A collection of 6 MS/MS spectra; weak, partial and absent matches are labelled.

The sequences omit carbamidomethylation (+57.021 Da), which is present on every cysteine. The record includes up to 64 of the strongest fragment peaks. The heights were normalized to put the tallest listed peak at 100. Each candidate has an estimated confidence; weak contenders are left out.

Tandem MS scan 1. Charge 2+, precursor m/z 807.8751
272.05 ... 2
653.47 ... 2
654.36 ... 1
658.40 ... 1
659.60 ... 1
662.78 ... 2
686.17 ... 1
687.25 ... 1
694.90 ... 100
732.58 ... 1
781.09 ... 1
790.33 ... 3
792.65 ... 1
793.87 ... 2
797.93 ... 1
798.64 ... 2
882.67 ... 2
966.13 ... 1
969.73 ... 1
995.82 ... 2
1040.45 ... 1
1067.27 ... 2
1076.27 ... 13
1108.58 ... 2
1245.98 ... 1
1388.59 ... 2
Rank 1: unassigned

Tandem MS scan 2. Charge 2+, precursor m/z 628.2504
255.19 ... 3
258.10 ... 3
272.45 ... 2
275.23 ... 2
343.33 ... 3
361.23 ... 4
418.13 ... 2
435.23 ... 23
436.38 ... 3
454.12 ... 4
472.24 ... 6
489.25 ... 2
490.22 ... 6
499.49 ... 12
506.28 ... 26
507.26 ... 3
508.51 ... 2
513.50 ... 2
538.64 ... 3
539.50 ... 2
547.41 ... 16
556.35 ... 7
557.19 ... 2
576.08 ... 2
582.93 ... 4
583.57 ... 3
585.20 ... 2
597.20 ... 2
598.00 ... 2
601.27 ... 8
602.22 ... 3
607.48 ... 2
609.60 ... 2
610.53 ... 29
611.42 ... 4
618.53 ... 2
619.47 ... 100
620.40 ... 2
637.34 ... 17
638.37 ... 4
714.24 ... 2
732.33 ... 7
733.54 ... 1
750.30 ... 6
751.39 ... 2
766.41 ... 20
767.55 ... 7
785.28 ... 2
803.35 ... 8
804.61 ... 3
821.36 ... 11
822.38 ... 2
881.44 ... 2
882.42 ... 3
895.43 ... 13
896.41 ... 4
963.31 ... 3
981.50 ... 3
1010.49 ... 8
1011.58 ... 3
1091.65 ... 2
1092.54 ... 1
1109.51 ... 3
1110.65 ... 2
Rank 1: SGTDEEMACQK, very strong
Fragment matches: 275.23 = y2 +QK; 435.23 = y3 +C; 506.28 = y4 +A; 637.34 = y5 +M; 766.41 = y6 +E; 895.43 = y7 +E; 1010.49 = y8 +D; 556.35 = y9++ +T; 361.23 = b4; 490.22 = b5 +E; 750.30 = b7 +EM; 821.36 = b8 +A; 981.50 = b9 +C; 1109.51 = b10 +Q; 547.41 = y9-H2O++; 343.33 = b4-H2O; 472.24 = b5-H2O; 601.27 = b6-H2O; 732.33 = b7-H2O; 803.35 = b8-H2O; 963.31 = b9-H2O; 619.47 = prec-H2O++; 436.38 = y3 isotope; 507.26 = y4 isotope; 602.22 = b6-H2O isotope; 638.37 = y5 isotope; 751.39 = b7 isotope; 767.55 = y6 isotope; 822.38 = b8 isotope; 896.41 = y7 isotope; 1011.58 = y8 isotope; 1110.65 = b10 isotope

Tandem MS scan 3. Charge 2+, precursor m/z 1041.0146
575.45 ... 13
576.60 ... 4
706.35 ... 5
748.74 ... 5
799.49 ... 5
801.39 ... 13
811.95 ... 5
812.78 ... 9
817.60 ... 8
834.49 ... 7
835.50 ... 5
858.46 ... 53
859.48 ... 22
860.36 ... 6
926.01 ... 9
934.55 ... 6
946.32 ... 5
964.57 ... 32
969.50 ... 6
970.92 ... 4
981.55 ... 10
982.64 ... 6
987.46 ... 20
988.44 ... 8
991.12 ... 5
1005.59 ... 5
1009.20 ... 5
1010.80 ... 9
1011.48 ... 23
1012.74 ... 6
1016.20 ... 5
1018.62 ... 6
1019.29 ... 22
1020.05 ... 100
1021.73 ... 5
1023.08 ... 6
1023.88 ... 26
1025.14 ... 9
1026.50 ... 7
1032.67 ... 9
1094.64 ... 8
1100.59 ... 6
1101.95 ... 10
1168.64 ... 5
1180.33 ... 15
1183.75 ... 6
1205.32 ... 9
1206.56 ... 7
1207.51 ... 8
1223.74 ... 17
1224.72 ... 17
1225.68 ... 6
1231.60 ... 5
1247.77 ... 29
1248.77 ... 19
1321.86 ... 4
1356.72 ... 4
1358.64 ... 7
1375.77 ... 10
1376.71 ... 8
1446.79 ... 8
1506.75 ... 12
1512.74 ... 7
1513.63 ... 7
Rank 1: (+42.01)-GILN(+0.98)QHQFLEGPEGTGNAR, moderate / (+42.01)-GILNQ(+0.98)HQFLEGPEGTGNAR, very weak
Fragment matches for the first candidate: 575.45 = y6; 801.39 = y8 +PE; 858.46 = y9 +G; 987.46 = y10 +E; 1100.59 = y11 +L; 1247.77 = y12 +F; 1375.77 = y13 +Q; 1512.74 = y14 +H; 706.35 = b6; 834.49 = b7 +Q; 981.55 = b8 +F; 1094.64 = b9 +L; 1223.74 = b10 +E; 1506.75 = b13 +GPE; 969.50 = y10-H2O; 1358.64 = y13-NH3; 817.60 = b7-NH3; 964.57 = b8-NH3; 576.60 = y6 isotope; 859.48 = y9 isotope; 982.64 = b8 isotope; 988.44 = y10 isotope; 1248.77 = y12 isotope; 1376.71 = y13 isotope; 1513.63 = y14 isotope

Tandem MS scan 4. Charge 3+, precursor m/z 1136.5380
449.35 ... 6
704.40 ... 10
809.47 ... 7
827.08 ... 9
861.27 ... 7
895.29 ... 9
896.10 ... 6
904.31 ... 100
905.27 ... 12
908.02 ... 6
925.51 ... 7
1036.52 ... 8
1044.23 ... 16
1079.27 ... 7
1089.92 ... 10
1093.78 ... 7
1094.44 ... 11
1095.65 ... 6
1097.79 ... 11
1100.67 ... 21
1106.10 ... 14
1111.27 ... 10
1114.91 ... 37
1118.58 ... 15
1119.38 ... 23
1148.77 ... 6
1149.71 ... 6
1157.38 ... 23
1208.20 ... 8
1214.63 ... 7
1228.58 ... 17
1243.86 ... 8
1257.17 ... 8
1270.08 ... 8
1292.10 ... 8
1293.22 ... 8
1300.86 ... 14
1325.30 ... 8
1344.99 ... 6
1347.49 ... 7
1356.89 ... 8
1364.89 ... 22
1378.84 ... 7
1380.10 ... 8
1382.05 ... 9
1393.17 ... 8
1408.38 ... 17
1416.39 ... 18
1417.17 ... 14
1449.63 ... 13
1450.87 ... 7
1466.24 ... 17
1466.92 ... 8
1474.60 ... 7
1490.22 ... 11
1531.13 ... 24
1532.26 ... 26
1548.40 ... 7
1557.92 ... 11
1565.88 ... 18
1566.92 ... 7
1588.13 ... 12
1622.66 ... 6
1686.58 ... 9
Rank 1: YLAEVACGDDRKQTIENSQGAYQEAFDISK isolated at M+1, very strong
Fragment matches: 809.47 = y7; 1100.67 = y9 +YQ; 1228.58 = y11 +GA; 1356.89 = y12 +Q; 1557.92 = y14 +NS; 1686.58 = y15 +E; 1079.27 = y19++; 1157.38 = y20++ +R; 1214.63 = y21++ +D; 1300.86 = y23++ +GD; 1416.39 = y25++ +AC; 1565.88 = y28++ +AEV; 1044.23 = y28+++; 1094.44 = b10; 1378.84 = b12 +RK; 925.51 = b16++; 1089.92 = b19++ +NSQ; 1118.58 = b20++ +G; 1531.13 = b27++; 449.35 = a4

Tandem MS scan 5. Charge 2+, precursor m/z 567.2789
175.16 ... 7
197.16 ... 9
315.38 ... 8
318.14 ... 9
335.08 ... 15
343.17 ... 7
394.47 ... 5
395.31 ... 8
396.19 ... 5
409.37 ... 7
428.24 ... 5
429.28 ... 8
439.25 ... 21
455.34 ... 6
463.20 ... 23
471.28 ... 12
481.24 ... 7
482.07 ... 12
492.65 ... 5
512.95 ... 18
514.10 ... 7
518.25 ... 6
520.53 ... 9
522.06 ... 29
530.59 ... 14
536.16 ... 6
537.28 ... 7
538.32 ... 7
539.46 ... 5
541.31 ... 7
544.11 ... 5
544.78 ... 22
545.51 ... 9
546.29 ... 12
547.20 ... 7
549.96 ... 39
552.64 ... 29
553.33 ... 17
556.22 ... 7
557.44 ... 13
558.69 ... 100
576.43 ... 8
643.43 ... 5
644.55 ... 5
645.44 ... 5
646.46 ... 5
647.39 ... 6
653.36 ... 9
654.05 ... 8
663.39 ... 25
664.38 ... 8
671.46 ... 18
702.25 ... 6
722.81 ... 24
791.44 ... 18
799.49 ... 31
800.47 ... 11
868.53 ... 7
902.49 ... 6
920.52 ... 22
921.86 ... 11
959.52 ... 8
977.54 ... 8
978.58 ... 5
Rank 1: GREQSLQCR, very strong
Fragment matches: 175.16 = y1 +R; 335.08 = y2 +C; 463.20 = y3 +Q; 576.43 = y4 +L; 663.39 = y5 +S; 791.44 = y6 +Q; 920.52 = y7 +E; 343.17 = b3 +GRE; 471.28 = b4 +Q; 671.46 = b6 +SL; 799.49 = b7 +Q; 959.52 = b8 +C; 318.14 = y2-NH3; 902.49 = y7-H2O; 197.16 = b2-NH3; 541.31 = b5-NH3; 653.36 = b6-H2O; 315.38 = a3; 643.43 = a6; 558.69 = prec-H2O++; 664.38 = y5 isotope; 800.47 = b7 isotope

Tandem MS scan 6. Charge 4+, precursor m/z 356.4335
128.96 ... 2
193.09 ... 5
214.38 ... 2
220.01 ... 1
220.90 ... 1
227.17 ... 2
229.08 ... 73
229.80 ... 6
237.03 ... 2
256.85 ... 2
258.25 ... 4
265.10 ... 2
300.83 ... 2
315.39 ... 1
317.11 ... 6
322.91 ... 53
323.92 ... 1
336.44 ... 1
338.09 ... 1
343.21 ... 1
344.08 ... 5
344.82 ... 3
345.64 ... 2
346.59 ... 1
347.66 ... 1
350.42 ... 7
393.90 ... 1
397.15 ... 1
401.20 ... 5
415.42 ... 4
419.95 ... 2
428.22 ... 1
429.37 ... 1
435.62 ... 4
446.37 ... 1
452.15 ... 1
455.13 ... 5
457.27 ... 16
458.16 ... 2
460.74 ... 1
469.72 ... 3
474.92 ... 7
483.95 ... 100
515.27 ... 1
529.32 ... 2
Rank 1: unassigned

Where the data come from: The analysed material came from Mus musculus. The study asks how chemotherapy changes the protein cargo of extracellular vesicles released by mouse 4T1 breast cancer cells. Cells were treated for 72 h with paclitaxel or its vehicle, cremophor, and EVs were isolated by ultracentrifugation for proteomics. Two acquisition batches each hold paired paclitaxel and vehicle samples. The spectra were recorded on LTQ Orbitrap Elite. Fragment m/z values are accurate only to about 0.5.